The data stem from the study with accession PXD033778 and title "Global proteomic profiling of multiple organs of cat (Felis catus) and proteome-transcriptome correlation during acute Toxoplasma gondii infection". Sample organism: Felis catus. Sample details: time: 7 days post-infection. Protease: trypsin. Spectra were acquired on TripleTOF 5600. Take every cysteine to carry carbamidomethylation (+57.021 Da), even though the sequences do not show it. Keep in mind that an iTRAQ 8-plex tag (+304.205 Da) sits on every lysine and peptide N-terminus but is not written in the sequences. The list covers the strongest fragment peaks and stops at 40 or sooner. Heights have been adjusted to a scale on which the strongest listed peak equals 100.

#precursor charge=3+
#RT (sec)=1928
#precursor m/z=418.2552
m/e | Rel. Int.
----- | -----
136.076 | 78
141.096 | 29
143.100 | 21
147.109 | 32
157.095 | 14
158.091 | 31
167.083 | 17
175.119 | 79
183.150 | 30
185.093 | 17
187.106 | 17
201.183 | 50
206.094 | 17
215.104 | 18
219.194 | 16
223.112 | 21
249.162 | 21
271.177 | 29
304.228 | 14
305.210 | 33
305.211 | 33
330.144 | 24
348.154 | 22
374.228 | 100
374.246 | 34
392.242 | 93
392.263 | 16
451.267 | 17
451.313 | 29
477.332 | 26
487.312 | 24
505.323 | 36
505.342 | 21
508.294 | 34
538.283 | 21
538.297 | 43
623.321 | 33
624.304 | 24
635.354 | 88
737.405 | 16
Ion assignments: {"175.119": "y1", "451.267": "y3", "538.297": "y4", "635.354": "y5", "392.242": "b1", "505.323": "b2", "158.091": "y1-NH3", "271.177": "y2-NH3", "487.312": "b2-H2O", "477.332": "a2", "157.095": "int PS-CO", "167.083": "int PS-H2O", "185.093": "int PS", "330.144": "int PSY-H2O", "348.154": "int PSY", "136.076": "immonium Y", "305.211": "intact tag"}
Proposed peptide: SLIPSYIR
Est. probability: 0.99
Modified residues: only the fixed ones
Elemental formula: C51[13C]7H97N14[15N]O15
Monoisotopic mass: 1251.7494 Da
Precursor error: -4.5 ppm
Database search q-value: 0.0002
Observed mass: 1251.744 Da